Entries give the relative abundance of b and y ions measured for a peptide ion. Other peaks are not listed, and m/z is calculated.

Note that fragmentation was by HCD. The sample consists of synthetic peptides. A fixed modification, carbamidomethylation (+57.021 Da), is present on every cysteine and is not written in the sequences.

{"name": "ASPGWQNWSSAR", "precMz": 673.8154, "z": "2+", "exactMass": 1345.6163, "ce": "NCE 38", "peaks": {"159.076": [10, "b2"],"175.119": [29, "y1"],"246.156": [9, "y2"],"333.188": [19, "y3"],"420.220": [56, "y4"],"517.744": [1, "y8^2+"],"594.781": [31, "y10^2+"],"606.299": [48, "y5"],"720.342": [94, "y6"],"741.331": [1, "b7"],"848.401": [100, "y7"],"1034.480": [38, "y8"],"1091.502": [97, "y9"],"1188.554": [20, "y10"]}}

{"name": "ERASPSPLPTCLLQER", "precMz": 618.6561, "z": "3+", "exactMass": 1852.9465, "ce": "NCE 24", "peaks": {"175.119": [3, "y1"],"304.162": [3, "y2"],"314.656": [3, "b6^2+"],"363.182": [32, "b7^2+"],"409.713": [1, "y6^2+"],"419.725": [12, "b8^2+"],"432.220": [7, "y3"],"444.220": [1, "b4"],"468.251": [3, "b9^2+"],"508.763": [100, "y8^2+"],"518.775": [1, "b10^2+"],"541.273": [1, "b5"],"545.304": [10, "y4"],"598.790": [3, "b11^2+"],"613.832": [7, "y10^2+"],"628.305": [29, "b6"],"655.332": [4, "b12^2+"],"658.388": [6, "y5"],"711.874": [1, "b13^2+"],"818.419": [10, "y6"],"838.442": [54, "b8"],"919.467": [7, "y7"],"1016.519": [51, "y8"]}}

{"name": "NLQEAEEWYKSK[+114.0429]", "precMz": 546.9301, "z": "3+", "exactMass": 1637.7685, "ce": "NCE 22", "peaks": {"228.134": [34, "b2"],"261.156": [12, "y1"],"320.177": [14, "y4^2+"],"348.188": [12, "y2"],"413.216": [16, "y5^2+"],"476.283": [39, "y3"],"485.235": [7, "b4"],"639.346": [76, "y4"],"642.299": [15, "y9^2+"],"685.315": [22, "b6"],"706.328": [100, "y10^2+"],"762.870": [15, "y11^2+"],"814.358": [35, "b7"],"825.425": [33, "y5"],"954.468": [12, "y6"]}}

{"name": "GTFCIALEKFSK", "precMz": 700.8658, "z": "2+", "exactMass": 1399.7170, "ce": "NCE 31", "peaks": {"147.113": [11, "y1"],"159.076": [7, "b2"],"234.145": [16, "y2"],"306.145": [5, "b3"],"381.213": [20, "y3"],"466.175": [13, "b4"],"509.308": [23, "y4"],"548.297": [22, "y9^2+"],"579.260": [3, "b5"],"621.831": [27, "y10^2+"],"638.351": [24, "y5"],"650.297": [3, "b6"],"672.355": [3, "y11^2+"],"751.435": [35, "y6"],"763.381": [2, "b7"],"822.472": [100, "y7"],"892.423": [2, "b8"],"935.556": [50, "y8"],"1095.587": [32, "y9"],"1167.587": [5, "b10"],"1242.655": [9, "y10"],"1254.619": [2, "b11"]}}

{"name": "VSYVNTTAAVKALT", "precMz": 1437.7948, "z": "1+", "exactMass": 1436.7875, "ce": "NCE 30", "peaks": {"350.171": [13, "b3"],"432.282": [34, "y4"],"449.239": [12, "b4"],"531.350": [14, "y5"],"563.282": [13, "b5"],"664.330": [11, "b6"],"836.415": [13, "b8"],"907.452": [44, "b9"],"1006.520": [29, "b10"],"1205.652": [100, "b12"],"1318.737": [62, "b13"]}}

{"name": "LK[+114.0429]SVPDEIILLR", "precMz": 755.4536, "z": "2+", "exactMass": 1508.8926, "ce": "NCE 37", "peaks": {"175.119": [10, "y1"],"288.203": [2, "y2"],"356.229": [8, "b2"],"401.287": [3, "y3"],"443.261": [8, "b3"],"514.371": [4, "y4"],"542.330": [3, "b4"],"627.455": [8, "y5"],"756.498": [24, "y6"],"871.525": [3, "y7"],"968.578": [100, "y8"],"1067.646": [14, "y9"],"1154.678": [71, "y10"],"1396.816": [2, "y11"]}}